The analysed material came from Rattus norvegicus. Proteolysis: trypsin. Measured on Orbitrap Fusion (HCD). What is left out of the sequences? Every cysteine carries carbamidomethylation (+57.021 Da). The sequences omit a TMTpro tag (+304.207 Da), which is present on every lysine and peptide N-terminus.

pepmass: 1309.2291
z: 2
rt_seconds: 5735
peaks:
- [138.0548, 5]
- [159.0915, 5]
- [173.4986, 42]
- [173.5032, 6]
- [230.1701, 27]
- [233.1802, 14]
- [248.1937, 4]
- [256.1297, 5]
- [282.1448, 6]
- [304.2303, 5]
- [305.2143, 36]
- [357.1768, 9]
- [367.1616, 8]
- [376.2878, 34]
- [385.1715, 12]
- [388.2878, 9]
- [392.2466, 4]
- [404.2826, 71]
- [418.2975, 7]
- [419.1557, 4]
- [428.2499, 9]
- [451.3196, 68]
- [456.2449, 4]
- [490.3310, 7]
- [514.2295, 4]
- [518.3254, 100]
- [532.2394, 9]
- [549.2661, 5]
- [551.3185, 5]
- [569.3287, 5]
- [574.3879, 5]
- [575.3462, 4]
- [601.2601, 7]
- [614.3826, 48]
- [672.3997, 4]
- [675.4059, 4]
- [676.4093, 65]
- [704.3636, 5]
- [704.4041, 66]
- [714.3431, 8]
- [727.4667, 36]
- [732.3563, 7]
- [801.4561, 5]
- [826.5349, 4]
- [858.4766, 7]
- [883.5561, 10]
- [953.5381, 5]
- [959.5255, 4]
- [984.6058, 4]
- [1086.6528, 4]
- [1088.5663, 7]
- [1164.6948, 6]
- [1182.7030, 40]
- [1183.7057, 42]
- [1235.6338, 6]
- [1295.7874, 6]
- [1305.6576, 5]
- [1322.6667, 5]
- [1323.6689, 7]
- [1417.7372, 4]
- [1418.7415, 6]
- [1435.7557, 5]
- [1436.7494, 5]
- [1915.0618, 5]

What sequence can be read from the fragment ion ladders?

The precursor ion (m/z 1309.2291, charge 2+) has a neutral mass of 2616.444 Da.

y series, read from the C-terminus, beginning at water plus a proton (19.018):
y1 451.3196: +432.3018 = K(+304.21)
y2 614.3826: +163.0630 = Y
y3 727.4667: +113.0841 = L/I
y4 826.5349: +99.0682 = V
y5 883.5561: +57.0212 = G
y6 984.6058: +101.0497 = T
y8 1182.7030: +198.0972 = a gap consistent with P + T
y9 1295.7874: +113.0844 = L/I
Last y -> MH+ (whole peptide): 1321.66 = a gap of unknown composition

Reading from the N-terminal end, the b series starts at a proton (1.007):
b1 404.2826: +403.2753 = V with the terminal +304.21
b2 518.3254: +114.0428 = N
b3 704.4041: +186.0787 = W
b4 801.4561: +97.0520 = P
b5 858.4766: +57.0205 = G
b6 959.5255: +101.0489 = T
b7 1088.5663: +129.0408 = E
b8 1235.6338: +147.0675 = F
b9 1322.6667: +87.0329 = S
b10 1435.7557: +113.0890 = L/I

So far the sequence reads VNWPGTEFSL{198.0972}TGVLYK, with masses in place of the unread parts. L = Leu or Ile.

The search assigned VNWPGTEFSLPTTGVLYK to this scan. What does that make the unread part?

- PT: calculated 198.100, observed 198.0972
The peptide's calculated mass is 2616.445 Da.

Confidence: 99%
Annotated peaks:
518.33  b2
404.28  b1
451.32  y1
704.40  b3
676.41  a3
614.38  y2
1183.71  y8 M+1
1182.70  y8
727.47  y3
305.21  cleaved tag
376.29  a1
385.17  PGTE internal
883.56  y5
532.24  PGTEF internal
357.18  PTTG internal
858.48  b5
490.33  a2
1323.67  b9 M+1
1088.57  b7
1164.69  y8-18
1418.74  b10-18 M+1
1295.79  y9
1235.63  b8
1322.67  b9
801.46  b4
1436.75  b10 M+1
159.09  imm(W)
256.13  PGT internal
1435.76  b10
569.33  PTTGVL internal
456.24  PTTGV internal
1417.74  b10-18
826.53  y4
984.61  y6
959.53  b6